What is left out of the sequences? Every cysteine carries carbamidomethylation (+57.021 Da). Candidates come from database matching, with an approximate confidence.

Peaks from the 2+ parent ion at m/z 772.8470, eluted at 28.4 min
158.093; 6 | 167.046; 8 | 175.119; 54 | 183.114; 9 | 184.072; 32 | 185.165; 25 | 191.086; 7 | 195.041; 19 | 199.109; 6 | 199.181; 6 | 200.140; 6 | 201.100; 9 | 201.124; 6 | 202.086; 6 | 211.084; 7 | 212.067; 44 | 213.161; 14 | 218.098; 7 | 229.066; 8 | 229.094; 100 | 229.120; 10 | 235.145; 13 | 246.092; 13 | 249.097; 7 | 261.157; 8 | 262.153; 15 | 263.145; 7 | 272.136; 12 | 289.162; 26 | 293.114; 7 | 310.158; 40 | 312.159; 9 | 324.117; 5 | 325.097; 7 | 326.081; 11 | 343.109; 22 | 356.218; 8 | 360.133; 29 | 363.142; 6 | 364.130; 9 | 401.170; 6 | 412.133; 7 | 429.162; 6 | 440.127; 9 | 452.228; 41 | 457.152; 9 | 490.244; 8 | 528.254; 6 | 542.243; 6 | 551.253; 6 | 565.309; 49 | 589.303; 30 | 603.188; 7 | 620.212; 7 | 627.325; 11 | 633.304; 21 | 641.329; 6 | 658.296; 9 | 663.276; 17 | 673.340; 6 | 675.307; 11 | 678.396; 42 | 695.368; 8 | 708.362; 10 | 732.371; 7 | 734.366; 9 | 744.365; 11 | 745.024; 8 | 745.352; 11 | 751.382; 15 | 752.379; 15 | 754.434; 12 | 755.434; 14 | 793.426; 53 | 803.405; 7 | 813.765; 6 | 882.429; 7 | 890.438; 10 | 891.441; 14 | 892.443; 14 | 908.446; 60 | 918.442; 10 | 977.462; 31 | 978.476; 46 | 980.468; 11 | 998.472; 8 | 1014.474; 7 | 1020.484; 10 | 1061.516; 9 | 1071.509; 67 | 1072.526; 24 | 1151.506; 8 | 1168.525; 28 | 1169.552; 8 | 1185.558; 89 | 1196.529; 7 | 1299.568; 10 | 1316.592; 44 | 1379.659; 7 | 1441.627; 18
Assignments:
y1+ +R: 175.119
y2+ +N: 289.162
y3+ +Y: 452.228
y4+ +L: 565.309
y5+ +I: 678.396
y6+ +D: 793.426
y7+ +D: 908.446
y8+ +Y: 1071.509
y9+ +N: 1185.558
y10+ +M: 1316.592
b2+ +NN: 229.094
b3+ +M: 360.133
y1-NH3+: 158.093
y2-NH3+: 272.136
y7-H2O+: 890.438
y9-NH3+: 1168.525
y10-NH3+: 1299.568
b2-H2O+: 211.084
b2-NH3+: 212.067
b3-NH3+: 343.109
b4-NH3+: 457.152
b5-NH3+: 620.212
a2+: 201.100
DI-CO internal: 201.124
DI internal: 229.120
NM internal: 246.092
Putative peptide: NNMNYDDILYNR
Probability: 99%
Not ruled out: none
Modified residues: none; Molecular formula: C65H97N19O23S; Theoretical neutral mass: 1543.6725 Da; Error: +4.5 ppm; Matched intensity: 50%; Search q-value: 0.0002; Observed mass: 1543.679 Da

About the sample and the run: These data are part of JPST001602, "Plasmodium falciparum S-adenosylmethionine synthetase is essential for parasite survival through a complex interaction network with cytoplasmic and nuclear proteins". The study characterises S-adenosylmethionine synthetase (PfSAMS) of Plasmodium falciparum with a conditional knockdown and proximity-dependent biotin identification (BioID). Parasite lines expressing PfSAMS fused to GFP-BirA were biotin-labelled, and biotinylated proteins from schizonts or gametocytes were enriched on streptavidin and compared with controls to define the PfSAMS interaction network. Recorded for this sample: organism: Plasmodium falciparum; strain: NF54; extract: streptavidin pull-down of biotinylated proteins; method: nanoLC-MS/MS Orbitrap Exploris 480 DDA positive mode. Digest: trypsin. Note that fragmentation was by HCD.